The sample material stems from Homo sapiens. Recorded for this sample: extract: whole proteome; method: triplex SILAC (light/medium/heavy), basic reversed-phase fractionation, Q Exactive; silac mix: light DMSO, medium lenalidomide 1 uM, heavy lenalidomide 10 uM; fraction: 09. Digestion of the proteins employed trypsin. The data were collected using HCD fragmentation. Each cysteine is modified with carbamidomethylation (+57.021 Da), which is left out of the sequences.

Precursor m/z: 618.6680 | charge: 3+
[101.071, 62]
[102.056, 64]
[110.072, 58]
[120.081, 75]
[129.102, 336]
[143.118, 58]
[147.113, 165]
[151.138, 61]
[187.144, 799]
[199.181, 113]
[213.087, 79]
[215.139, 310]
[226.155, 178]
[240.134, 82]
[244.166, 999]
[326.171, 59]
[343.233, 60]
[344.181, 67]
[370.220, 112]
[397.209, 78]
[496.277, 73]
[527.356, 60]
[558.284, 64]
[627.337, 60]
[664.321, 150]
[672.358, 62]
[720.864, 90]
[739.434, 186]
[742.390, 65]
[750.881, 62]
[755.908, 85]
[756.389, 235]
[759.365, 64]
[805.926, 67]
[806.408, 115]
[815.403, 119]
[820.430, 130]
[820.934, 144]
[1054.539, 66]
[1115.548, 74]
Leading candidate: TLEKEAKGEEPDIAVPK
ID confidence: 99%
Mods: none | Formula: C81H136N20O29 | Intensity explained: 84% | Source protein: Coiled-coil domain-containing protein 137 (CCDC137, Q6PK04) | Position in protein: 97-113 | Precursor neutral mass: 1852.982 Da | Order not shown by the fragments: T1-L2, K4-E5, G8-E10, P11-D12
Ions assigned:
102.056 imm. E
129.102 y1-H2O
147.113 y1
187.144 a2
213.087 int. PD
215.139 b2
226.155 y2-H2O
244.166 y2
326.171 b3-H2O
343.233 y3
344.181 b3
370.220 y7++
397.209 int. PDIA
496.277 int. PDIAV
527.356 y5
558.284 b10++
627.337 y12++
664.321 b12++
672.358 b6
720.864 b13++
739.434 y7
755.908 y14++
756.389 b14++
805.926 b15++
820.430 y15++
820.934 y15++ isotope
1054.539 y10
1115.548 b10